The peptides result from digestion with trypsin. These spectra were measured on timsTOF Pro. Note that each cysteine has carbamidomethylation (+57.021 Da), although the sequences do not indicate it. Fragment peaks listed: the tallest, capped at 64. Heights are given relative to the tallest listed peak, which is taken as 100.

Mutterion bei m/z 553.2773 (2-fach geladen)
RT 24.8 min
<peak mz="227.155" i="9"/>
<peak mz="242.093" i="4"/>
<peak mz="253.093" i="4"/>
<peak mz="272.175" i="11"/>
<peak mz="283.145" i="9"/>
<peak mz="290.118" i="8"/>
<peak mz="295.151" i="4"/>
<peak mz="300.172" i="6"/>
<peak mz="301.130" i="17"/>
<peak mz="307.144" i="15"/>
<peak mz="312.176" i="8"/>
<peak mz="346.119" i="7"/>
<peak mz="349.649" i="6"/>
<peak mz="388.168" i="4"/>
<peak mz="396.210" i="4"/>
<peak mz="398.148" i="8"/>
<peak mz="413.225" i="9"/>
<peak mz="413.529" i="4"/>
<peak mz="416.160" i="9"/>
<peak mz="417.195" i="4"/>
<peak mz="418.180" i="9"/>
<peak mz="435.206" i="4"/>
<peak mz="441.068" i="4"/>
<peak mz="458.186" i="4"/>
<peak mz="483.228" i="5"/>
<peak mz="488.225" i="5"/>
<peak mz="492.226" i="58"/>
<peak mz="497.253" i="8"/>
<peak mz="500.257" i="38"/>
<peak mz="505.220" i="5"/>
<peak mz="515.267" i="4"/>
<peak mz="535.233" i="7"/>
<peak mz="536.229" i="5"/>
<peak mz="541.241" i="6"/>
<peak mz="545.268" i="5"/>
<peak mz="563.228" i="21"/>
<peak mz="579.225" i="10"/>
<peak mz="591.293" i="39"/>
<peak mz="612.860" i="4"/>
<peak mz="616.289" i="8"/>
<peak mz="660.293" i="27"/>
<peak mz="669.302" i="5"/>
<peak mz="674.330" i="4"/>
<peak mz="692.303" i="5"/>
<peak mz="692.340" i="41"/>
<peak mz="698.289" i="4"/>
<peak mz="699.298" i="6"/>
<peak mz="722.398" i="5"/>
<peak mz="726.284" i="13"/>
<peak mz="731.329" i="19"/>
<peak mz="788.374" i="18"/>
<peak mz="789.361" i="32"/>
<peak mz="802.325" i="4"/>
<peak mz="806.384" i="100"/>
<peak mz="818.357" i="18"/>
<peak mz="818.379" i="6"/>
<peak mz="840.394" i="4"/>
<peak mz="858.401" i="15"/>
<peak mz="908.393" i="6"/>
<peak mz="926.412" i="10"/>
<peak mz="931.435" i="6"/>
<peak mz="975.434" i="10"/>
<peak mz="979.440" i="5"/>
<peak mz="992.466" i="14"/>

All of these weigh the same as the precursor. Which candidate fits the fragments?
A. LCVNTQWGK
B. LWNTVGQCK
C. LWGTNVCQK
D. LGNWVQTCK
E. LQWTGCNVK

LWNTVGQCK, candidate B.

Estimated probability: 99%
Peak identities: 806.384 y7, 492.226 y4, 692.340 y6, 591.293 y5, 789.361 y7-NH3, 788.374 y7-H2O, 301.130 internal-WN, 307.144 y2, 992.466 y8, 272.175 a2, 975.434 y8-NH3, 418.180 y3-NH3, 290.118 y2-NH3, 497.253 b4-H2O, 346.119 internal-GQC, 300.172 b2, 488.225 y8-NH3++, 417.195 y3-H2O, 515.267 b4, 435.206 y3, 396.210 b3-H2O, 674.330 y6-H2O